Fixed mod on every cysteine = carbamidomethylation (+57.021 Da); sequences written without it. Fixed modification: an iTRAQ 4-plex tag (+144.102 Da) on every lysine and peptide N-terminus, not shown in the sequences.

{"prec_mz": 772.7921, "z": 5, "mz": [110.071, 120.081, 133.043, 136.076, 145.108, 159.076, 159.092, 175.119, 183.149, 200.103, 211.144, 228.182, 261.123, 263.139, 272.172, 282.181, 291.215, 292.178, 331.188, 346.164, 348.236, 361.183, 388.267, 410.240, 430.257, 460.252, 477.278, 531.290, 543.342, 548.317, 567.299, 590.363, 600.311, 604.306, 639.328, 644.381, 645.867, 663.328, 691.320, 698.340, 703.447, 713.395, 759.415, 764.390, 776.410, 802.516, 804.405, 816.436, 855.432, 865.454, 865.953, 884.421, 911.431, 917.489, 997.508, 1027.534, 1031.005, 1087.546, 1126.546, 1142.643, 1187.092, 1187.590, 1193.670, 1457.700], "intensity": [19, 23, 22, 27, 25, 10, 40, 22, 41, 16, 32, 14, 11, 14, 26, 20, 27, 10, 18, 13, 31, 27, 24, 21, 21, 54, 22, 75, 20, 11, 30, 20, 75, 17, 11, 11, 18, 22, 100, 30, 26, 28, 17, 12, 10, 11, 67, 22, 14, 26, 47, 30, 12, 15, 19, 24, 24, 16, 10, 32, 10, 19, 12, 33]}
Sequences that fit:
#1 SEVACLLASSDPLAQISEDKPYAELWMGTHPR 99%
PTMs: only the fixed ones
Calculated mass: 3858.9164 Da
Backbone bonds with an ion: 18 of 31
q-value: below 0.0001
Taxon: Mus musculus
Residues whose order the peaks leave open: S1-E2, A8-L13, A14-Q15, S17-D19, P21-A23, G28-H30
Peak labels: 110.07 -> Imm-H | 133.04 -> Imm-C(cam) | 136.08 -> Imm-Y | 145.11 -> intact tag | 159.08 -> int(AS) | 159.09 -> Imm-W | 175.12 -> y1 | 183.15 -> int(PL-CO) | 200.10 -> int(AQ) | 211.14 -> int(PL) | 261.12 -> int(PY) | 272.17 -> y2 | 282.18 -> int(PLA) | 361.18 -> b2 | 410.24 -> int(PLAQ) | 460.25 -> b3 | 531.29 -> b4 | 567.30 -> y5 | 604.31 -> int(SEDK) | 663.33 -> a5 | 691.32 -> b5 | 698.34 -> y6 | 776.41 -> a6 | 804.41 -> b6 | 865.45 -> y13++ | 865.95 -> y13++ isotope | 884.42 -> y7 | 917.49 -> b7 | 997.51 -> y8 | 1031.01 -> y16++ | 1087.55 -> y17++ | 1126.55 -> y9 | 1187.09 -> y19++ | 1187.59 -> y19++ isotope | 1457.70 -> y12

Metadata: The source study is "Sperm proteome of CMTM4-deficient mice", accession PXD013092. Sample from Mus musculus. Sample conditions: material: sperm; itraq mix: Cmtm4 knockout and wild type. Peptides were produced with trypsin as the protease. Tandem mass spectra were obtained on Q Exactive.